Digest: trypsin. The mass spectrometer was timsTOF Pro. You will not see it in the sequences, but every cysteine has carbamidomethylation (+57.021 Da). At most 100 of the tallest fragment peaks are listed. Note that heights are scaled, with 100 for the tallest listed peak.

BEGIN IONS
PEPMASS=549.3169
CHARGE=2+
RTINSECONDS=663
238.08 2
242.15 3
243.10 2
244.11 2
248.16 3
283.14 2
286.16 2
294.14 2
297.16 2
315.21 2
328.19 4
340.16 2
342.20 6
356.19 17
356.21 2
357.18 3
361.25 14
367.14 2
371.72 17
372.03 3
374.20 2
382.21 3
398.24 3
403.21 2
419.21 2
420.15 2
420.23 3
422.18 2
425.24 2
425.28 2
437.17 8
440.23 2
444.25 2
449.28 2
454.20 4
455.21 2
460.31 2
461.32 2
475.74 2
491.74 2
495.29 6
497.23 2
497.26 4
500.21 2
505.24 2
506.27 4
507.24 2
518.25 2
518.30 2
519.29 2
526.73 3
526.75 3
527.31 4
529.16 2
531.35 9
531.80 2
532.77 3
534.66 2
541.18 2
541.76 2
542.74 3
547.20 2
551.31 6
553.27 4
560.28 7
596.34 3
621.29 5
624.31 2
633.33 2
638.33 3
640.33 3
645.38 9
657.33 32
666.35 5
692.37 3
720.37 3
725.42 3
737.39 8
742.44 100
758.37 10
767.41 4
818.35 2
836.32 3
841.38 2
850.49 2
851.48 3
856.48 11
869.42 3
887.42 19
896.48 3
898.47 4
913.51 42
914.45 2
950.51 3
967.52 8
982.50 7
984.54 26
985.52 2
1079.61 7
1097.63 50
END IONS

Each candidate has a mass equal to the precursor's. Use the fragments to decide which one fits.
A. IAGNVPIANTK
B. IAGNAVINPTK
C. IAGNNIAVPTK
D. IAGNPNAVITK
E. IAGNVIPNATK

D.

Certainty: 0.99
Fragment matches: y7 (742.44) | precursor (1097.63) | y9 (913.51) | y10 (984.54) | y7^2+ (371.72) | b4 (356.19) | y3 (361.25) | y8 (856.48) | y6 (645.38) | y5 (531.35) | y10-17 (967.52) | b8 (737.39) | b7-17 (621.29) | a4 (328.19) | y8-17^2+ (420.23) | y9-17 (896.48) | b8-17 (720.37) | internal-NAVI (398.24) | b3 (242.15) | y2 (248.16) | y7-17 (725.42) | internal-PNAVIT (596.34) | b7 (638.33) | internal-AGNP (340.16) | y4 (460.31) | internal-PNA (283.14) | b9 (850.49)